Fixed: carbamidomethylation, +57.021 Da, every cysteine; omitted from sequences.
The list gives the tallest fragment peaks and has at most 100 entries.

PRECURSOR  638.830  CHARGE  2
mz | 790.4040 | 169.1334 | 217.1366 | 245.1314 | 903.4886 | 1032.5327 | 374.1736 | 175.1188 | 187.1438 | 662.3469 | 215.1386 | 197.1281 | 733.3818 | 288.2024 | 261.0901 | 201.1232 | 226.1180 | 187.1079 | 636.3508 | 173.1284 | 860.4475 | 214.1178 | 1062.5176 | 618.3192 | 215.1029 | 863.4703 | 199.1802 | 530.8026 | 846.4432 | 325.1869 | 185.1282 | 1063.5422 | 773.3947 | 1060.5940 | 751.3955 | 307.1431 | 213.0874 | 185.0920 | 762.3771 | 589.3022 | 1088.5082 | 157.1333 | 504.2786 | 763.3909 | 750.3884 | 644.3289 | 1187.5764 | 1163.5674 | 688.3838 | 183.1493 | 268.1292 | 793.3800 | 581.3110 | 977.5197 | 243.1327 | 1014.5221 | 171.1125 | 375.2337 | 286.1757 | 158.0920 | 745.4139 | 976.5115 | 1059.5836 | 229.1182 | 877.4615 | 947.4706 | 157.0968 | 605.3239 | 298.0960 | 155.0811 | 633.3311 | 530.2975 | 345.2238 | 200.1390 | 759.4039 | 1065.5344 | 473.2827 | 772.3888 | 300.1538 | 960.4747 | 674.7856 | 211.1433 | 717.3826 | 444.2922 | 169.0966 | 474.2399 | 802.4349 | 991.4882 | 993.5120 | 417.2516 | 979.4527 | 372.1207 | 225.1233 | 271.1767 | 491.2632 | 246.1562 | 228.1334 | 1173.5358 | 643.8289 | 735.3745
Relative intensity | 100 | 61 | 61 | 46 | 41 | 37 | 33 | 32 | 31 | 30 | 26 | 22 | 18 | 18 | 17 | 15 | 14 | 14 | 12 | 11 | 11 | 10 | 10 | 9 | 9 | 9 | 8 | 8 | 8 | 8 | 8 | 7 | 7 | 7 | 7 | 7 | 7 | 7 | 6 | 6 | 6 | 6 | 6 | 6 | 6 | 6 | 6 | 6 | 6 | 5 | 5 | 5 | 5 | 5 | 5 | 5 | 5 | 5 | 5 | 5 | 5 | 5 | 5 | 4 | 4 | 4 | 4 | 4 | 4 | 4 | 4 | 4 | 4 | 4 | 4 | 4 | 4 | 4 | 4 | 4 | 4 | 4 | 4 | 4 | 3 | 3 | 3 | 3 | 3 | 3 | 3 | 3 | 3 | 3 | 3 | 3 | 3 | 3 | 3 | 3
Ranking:
1. LMEIGAGTSEIR	99%
Calculated monoisotopic mass: 1275.6493 Da
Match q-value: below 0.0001
Protein match: Isovaleryl-CoA dehydrogenase, mitochondrial (ivD, Q5LPQ5)
Protein positions: 363-374
Order not fixed by the main ion series: S9-E10
Assignments:
158.0920,y1-NH3+
171.1125,internal-IG
175.1188,y1+
215.1386,internal-EI-CO
217.1366,a2+
225.1233,internal-EI-H2O
243.1327,internal-EI
245.1314,b2+
261.0901,internal-ME
271.1767,y2-NH3+
288.2024,y2+
300.1538,internal-EIG
374.1736,b3+
504.2786,y4+
605.3239,y5+
644.3289,y6-H2O+
662.3469,y6+
733.3818,y7+
772.3888,y8-H2O+
790.4040,y8+
903.4886,y9+
1014.5221,y10-H2O+
1032.5327,y10+
1163.5674,y11+
Probable second peptide in the scan: IPSTIEAAALCK [z=2] - b2+ 211.1433, y2+ 307.1431, y4+ 491.2632, y7+ 762.3771, y9+ 976.5115, y10+ 1063.5422

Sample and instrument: The study covers Alteromonas macleodii and Ruegeria pomeroyi DSS-3. Sample details: strain: DSS-3; material: cells; medium: acetate. Enzyme used for proteolysis: trypsin. Data acquired on Orbitrap Fusion.